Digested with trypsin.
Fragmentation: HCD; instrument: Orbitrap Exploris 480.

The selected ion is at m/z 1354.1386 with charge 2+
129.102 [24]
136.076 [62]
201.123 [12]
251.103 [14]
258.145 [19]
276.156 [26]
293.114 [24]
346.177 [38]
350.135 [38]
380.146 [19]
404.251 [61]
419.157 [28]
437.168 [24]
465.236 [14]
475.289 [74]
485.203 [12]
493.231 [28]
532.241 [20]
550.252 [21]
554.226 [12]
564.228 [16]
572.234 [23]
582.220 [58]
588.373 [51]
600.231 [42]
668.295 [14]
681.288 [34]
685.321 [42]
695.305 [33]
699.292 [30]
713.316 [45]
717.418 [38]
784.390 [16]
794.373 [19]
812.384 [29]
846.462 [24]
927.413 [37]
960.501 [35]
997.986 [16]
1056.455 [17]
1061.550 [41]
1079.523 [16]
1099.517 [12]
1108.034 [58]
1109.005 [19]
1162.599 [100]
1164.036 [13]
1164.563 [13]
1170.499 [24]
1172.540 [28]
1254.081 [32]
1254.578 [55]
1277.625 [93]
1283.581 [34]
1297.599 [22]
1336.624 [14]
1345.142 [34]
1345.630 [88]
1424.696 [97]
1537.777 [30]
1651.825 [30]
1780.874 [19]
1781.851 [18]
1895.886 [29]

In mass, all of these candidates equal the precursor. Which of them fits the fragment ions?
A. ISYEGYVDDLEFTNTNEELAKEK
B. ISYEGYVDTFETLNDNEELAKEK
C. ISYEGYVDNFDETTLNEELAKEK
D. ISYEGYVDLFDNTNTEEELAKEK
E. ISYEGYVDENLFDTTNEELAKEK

E, peptide ISYEGYVDENLFDTTNEELAKEK.

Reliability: very strong, 99%
Matched peaks: y1-H2O+ (129.102), immonium Y (136.076), b2+ (201.123), internal SY (251.103), y2-H2O+ (258.145), y2+ (276.156), internal YE (293.114), b3-H2O+ (346.177), internal YEG (350.135), internal SYE (380.146), y3+ (404.251), internal SYEG (437.168), a4+ (465.236), y4+ (475.289), b4+ (493.231), b5-H2O+ (532.241), b5+ (550.252), y5+ (588.373), a6+ (685.321), b6-H2O+ (695.305), b6+ (713.316), y6+ (717.418), a7+ (784.390), b7-H2O+ (794.373), b7+ (812.384), y7+ (846.462), b8+ (927.413), y8+ (960.501), y17++ (997.986), b9+ (1056.455), y9+ (1061.550), y18++ (1079.523), y19-NH3++ (1099.517), y19++ (1108.034), y10+ (1162.599), y20-NH3++ (1164.036), b10+ (1170.499), y20++ (1172.540), y21++ (1254.081), y21++ isotope (1254.578), y11+ (1277.625), b11+ (1283.581), y22++ (1297.599), parent-H2O++ (1345.142), parent-NH3++ (1345.630), y12+ (1424.696), y13+ (1537.777), y14+ (1651.825), y15+ (1780.874), y16+ (1895.886)